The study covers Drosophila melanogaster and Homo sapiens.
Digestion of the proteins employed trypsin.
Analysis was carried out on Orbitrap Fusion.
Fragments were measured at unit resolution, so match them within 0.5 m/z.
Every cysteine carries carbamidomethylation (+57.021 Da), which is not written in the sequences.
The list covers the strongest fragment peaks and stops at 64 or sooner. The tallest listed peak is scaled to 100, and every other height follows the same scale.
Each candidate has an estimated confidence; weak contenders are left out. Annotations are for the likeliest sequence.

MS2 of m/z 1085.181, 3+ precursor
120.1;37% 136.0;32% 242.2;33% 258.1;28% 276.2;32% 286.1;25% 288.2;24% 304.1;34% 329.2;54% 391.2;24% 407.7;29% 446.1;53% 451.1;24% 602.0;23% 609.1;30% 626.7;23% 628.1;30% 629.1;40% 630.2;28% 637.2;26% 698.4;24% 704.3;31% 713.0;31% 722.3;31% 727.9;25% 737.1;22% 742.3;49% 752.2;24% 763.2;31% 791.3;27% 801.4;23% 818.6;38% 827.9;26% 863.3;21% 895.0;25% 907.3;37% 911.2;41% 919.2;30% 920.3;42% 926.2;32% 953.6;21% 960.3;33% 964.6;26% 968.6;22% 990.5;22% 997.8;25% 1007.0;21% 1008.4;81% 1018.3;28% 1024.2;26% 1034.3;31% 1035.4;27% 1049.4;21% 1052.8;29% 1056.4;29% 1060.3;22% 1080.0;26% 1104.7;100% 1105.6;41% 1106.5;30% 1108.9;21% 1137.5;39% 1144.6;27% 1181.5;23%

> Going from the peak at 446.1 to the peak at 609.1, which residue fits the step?
They sit 163.0 apart, and that matches tyrosine (Y) (residue mass 163.1).

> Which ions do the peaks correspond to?
446.1 y4
609.1 y5
722.3 y6
907.3 y8
1008.4 y9
1137.5 y10
304.1 b2
791.3 b6
1034.3 b8
1181.5 b9
713.0 b11++
827.9 b13++
920.3 b15++
286.1 b2-H2O
258.1 y2-H2O or b4++
276.2 y2 or a2
136.0 Y immonium

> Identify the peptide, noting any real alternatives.
FRPNIYQDFQDETIADYETGQLYGLEK
Chance of being right: 0.99

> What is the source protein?
La-related protein 1 (larp, Q9VAW5, Drosophila melanogaster), residues 1423 to 1449; the same sequence is also encoded elsewhere (other genes: 1).

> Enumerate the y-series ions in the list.
y4, y5, y6, y8, y9 and y10.